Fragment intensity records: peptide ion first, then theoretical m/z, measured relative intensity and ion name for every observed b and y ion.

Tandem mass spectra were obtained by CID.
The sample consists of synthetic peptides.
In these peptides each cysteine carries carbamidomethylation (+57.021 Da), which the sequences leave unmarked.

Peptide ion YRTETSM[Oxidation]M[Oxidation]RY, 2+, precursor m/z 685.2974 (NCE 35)
320.172 4 b2
338.182 2 y2
421.219 3 b3
485.218 2 y3
550.262 21 b4
594.760 100 b9++
603.766 48 y9++
632.253 25 y4
651.310 7 b5
719.285 3 y5
738.342 2 b6
820.333 15 y6
885.377 5 b7
949.375 2 y7
1032.412 4 b8
1050.423 9 y8

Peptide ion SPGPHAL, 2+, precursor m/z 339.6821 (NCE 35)
132.102 4 y1
185.092 37 b2
203.139 8 y2
238.616 3 b5++
242.114 6 b3
247.640 17 y5++
274.135 14 b6++
296.166 100 y6++
437.251 13 y4
476.225 8 b5
494.272 87 y5
547.262 5 b6
591.325 5 y6

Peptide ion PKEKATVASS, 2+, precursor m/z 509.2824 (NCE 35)
193.082 18 y2
226.155 18 b2
264.119 5 y3
355.198 11 b3
363.187 6 y4
377.727 12 b7++
396.709 1 y8++
413.245 61 b8++
456.761 100 b9++
460.756 16 y9++
464.235 8 y5
483.293 17 b4
535.272 4 y6
554.330 7 b5
655.377 10 b6
663.367 8 y7
754.446 30 b7
792.410 41 y8
825.483 40 b8
912.515 4 b9
920.505 4 y9

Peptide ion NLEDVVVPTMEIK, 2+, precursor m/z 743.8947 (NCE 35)
228.134 4 b2
260.197 1 y2
357.177 7 b3
389.239 2 y3
472.204 12 b4
508.296 2 y9++
520.280 2 y4
571.272 39 b5
621.328 2 y5
630.331 3 y11++
670.341 52 b6
686.873 2 y12++
718.380 100 y6
769.409 36 b7
817.449 86 y7
866.462 1 b8
916.517 95 y8
1015.586 14 y9
1098.550 2 b10
1130.613 21 y10
1227.593 3 b11
1259.655 17 y11
1340.677 4 b12

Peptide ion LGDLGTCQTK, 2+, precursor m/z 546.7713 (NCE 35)
171.113 3 b2
248.160 8 y2
286.140 42 b3
347.663 3 y6++
376.219 27 y3
399.224 20 b4
404.205 3 y7++
456.245 9 b5
461.719 16 y8++
536.250 13 y4
557.293 3 b6
637.297 24 y5
694.319 100 y6
717.324 39 b7
807.403 25 y7
845.382 7 b8
922.430 14 y8
946.430 12 b9
979.451 13 y9

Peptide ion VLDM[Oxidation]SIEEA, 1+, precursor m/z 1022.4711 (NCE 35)
348.140 2 y3
475.222 6 b4
548.256 2 y5
562.254 4 b5
675.338 35 b6
695.292 5 y6
804.381 44 b7
810.319 9 y7
923.403 2 y8
933.423 100 b8

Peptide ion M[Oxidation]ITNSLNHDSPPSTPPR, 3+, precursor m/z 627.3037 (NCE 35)
261.127 10 b2
327.682 5 y6++
362.174 3 b3
369.224 7 y3
376.208 73 y7++
419.725 2 y8++
464.221 1 b8++
470.272 5 y4
521.735 8 b9++
545.767 4 y10++
557.304 11 y5
563.249 3 b5
565.251 16 b10++
602.789 5 y11++
613.777 12 b11++
654.357 35 y6
659.331 3 y12++
662.304 2 b12++
702.847 9 y13++
705.820 1 b13++
751.410 20 y7
759.868 20 y14++
810.392 100 y15++
838.442 7 y8
866.934 5 y16++
953.469 2 y9
1129.494 22 b10

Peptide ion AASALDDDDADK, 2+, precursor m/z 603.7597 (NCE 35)
230.114 5 b3
262.140 5 y2
301.151 7 b4
397.146 4 y7++
414.235 24 b5
448.204 4 y4
453.688 7 y8++
489.207 19 y9++
529.262 18 b6
532.723 74 y10++
563.231 11 y5
568.241 20 y11++
644.289 5 b7
678.258 21 y6
793.285 100 y7
874.342 5 b9
906.369 52 y8
945.380 15 b10
977.406 21 y9
1060.406 15 b11
1064.438 23 y10

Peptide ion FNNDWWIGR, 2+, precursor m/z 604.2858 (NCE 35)
175.119 4 y1
232.140 43 y2
262.119 19 b2
266.156 1 y4++
345.224 43 y3
359.195 4 y5++
376.162 7 b3
416.709 4 y6++
473.730 11 y7++
491.188 32 b4
531.304 100 y4
677.268 28 b5
717.383 61 y5
832.410 30 y6
863.347 15 b6
946.453 58 y7
976.431 18 b7
1033.453 4 b8
1060.496 11 y8

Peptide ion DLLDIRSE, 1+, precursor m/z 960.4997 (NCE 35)
391.194 3 y3
457.229 6 b4
504.278 100 y4
570.313 2 b5
619.305 3 y5
726.414 9 b6
732.389 2 y6
813.446 9 b7
845.473 76 y7

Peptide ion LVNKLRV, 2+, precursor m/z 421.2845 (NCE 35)
213.160 21 b2
258.187 1 y4++
274.187 8 y2
315.208 70 y5++
327.203 8 b3
362.745 33 b6++
364.742 34 y6++
387.271 33 y3
455.298 2 b4
515.366 19 y4
568.382 3 b5
629.409 100 y5
724.483 1 b6
728.478 4 y6

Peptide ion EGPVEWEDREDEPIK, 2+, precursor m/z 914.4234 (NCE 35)
357.250 33 y3
383.193 2 b4
486.292 44 y4
512.235 5 b5
601.319 13 y5
658.810 16 y10++
671.781 4 b11++
698.314 3 b6
723.331 8 y11++
730.362 4 y6
736.302 5 b12++
772.865 2 y12++
784.829 10 b13++
821.391 23 y13++
827.357 5 b7
841.371 8 b14++
849.902 100 y14++
886.463 60 y7
942.384 14 b8
1001.490 14 y8
1098.485 5 b9
1130.532 12 y9
1227.528 14 b10
1316.612 24 y10
1342.555 98 b11
1445.654 9 y11
1471.597 57 b12
1681.734 11 b14

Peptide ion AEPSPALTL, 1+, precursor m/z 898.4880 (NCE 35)
482.225 4 b5
514.324 30 y5
553.262 3 b6
666.346 37 b7
698.408 100 y7
767.393 30 b8